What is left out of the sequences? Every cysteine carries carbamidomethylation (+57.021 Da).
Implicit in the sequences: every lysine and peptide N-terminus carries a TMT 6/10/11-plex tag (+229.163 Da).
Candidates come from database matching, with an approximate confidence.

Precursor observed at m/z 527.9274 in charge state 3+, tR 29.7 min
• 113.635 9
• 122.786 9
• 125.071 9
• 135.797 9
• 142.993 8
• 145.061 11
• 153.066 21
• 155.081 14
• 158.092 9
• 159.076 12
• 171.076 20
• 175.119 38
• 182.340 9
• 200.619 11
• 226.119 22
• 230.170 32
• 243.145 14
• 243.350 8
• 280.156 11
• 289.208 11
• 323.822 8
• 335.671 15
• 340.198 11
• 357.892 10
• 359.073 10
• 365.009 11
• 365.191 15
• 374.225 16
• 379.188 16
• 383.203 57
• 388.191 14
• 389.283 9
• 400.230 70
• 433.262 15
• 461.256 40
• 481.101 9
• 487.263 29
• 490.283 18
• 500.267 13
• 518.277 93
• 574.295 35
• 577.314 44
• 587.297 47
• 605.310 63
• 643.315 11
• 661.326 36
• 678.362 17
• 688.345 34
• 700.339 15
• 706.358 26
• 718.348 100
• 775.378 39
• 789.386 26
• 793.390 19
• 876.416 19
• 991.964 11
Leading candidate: SGSGSTSAGSSSPGAR
Probability correct: 99%
Competing matches: n/a
Modified residues: only the fixed ones
Molecular formula: C58[13C]4H105N20[15N]O27
Theoretical neutral mass: 1580.7593 Da
Error: +0.7 ppm
Explained intensity: 80%
Backbone bonds with an ion: 12 of 15
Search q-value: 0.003
Source protein: Aspartyl/asparaginyl beta-hydroxylase (ASPH, Q12797)
Residues: 18-33
Species: Homo sapiens
Precursor neutral mass: 1580.760 Da
Cleavage: one end was not made by the enzyme
Residues whose order the peaks leave open: S1-G2, P13-A15
Assignments: 145.061 [int GS], 155.081 [int PG], 158.092 [y(1)-17], 159.076 [int SA], 175.119 [y(1)], 200.619 [y(4)^2], 226.119 [int PGA], 230.170 [cleaved tag], 289.208 [a(1)], 374.225 [b(2)], 383.203 [y(4)-17], 400.230 [y(4)], 433.262 [a(3)], 461.256 [b(3)], 487.263 [y(5)], 490.283 [a(4)], 500.267 [b(4)-18], 518.277 [b(4)], 574.295 [y(6)], 577.314 [a(5)], 587.297 [b(5)-18], 605.310 [b(5)], 643.315 [y(7)-18], 661.326 [y(7)], 678.362 [a(6)], 688.345 [b(6)-18], 700.339 [y(8)-18], 706.358 [b(6)], 718.348 [y(8)], 775.378 [b(7)-18], 789.386 [y(9)], 793.390 [b(7)], 876.416 [y(10)]

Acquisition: Sample: Homo sapiens. Proteolysis was carried out with trypsin. Measured on Q Exactive.